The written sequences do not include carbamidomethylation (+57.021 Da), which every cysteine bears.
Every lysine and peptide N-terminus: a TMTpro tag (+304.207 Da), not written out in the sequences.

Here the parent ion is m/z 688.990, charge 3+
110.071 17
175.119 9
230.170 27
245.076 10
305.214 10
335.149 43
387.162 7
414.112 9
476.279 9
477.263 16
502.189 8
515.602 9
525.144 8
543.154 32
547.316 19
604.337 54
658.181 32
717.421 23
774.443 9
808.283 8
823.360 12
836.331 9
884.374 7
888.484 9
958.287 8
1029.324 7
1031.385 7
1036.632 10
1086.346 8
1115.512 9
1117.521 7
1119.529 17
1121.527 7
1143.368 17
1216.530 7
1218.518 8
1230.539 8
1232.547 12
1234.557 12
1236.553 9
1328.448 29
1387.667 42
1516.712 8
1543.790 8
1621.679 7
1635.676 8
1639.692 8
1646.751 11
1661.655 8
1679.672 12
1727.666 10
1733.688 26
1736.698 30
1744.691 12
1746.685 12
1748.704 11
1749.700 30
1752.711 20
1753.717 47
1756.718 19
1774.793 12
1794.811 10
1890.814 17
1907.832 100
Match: KGQGGAGAGDDEEED + a sodium ion in place of a proton (+21.982 Da) (site open) [90%]
Protein: Small ribosomal subunit protein uS4 (Rps9, Q6ZWN5)
Position in protein: 180-194
Observed mass: 2063.948 Da
Annotation: 414.11: y(3); 543.15: y(4); 658.18: y(5); 958.29: y(9); 1029.32: y(10); 1086.35: y(11); 1143.37: y(12); 1328.45: y(14); 1036.63: b(5); 525.14: y(4)-H2O; 305.21: cleaved tag

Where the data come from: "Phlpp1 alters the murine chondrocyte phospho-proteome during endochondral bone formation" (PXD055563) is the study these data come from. In terms of species, the sample is from Mus musculus. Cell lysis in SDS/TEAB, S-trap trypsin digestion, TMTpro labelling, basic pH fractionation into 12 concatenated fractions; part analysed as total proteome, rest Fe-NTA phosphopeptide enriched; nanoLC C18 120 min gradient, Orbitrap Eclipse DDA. Sample conditions: material: chondrocytes; extract: total protein (unenriched); fraction: 06. The enzyme used for digestion was trypsin.